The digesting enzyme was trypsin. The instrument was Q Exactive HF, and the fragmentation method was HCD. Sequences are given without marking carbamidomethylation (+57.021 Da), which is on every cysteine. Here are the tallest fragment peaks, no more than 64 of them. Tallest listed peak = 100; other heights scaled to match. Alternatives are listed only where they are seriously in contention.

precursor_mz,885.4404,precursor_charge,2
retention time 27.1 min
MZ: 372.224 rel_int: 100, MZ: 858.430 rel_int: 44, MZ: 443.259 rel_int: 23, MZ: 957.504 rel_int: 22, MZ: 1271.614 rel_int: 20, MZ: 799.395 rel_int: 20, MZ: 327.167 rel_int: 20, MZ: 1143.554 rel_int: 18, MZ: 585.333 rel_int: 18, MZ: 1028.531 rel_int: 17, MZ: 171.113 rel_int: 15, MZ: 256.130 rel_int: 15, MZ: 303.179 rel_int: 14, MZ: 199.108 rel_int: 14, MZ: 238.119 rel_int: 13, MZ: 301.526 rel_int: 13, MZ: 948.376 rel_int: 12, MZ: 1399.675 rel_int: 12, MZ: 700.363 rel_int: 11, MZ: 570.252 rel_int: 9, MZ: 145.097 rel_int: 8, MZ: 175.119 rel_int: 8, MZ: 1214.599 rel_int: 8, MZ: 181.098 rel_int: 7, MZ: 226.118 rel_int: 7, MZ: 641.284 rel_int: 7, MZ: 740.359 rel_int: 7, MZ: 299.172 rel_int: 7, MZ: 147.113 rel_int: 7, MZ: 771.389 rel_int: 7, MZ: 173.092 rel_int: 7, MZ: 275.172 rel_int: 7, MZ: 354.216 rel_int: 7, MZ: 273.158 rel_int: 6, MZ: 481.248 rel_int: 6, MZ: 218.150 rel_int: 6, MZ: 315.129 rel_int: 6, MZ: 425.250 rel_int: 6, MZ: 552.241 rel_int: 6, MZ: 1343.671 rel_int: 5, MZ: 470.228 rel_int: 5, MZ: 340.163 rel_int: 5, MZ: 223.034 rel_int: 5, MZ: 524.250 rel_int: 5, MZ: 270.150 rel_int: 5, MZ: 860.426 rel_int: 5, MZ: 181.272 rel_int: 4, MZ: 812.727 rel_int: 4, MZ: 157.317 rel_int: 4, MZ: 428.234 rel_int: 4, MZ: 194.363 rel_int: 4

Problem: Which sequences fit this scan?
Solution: TAPTGAGADAVSADAAAPGAK (prob. 0.99)

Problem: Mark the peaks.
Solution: 145.097 is a2, 147.113 is y1, 171.113 is AV internal, 173.092 is b2, 181.098 is PT-18 internal, 199.108 is PT internal, 218.150 is y2, 226.118 is APG internal, 238.119 is PTG-18 internal, 256.130 is PTG internal, 275.172 is y3, 315.129 is AGAD internal, 327.167 is APTG internal, 372.224 is y4, 443.259 is y5, 481.248 is b6-18, 585.333 is y7, 700.363 is y8, 771.389 is y9, 799.395 is y19^2+, 858.430 is y10, 957.504 is y11, 1028.531 is y12, 1143.554 is y13, 1214.599 is y14, 1271.614 is y15, 1399.675 is y17

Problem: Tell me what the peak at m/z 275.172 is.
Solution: The m/z 275.172 peak is y3, meaning the last 3 residues (GAK), charge 1+.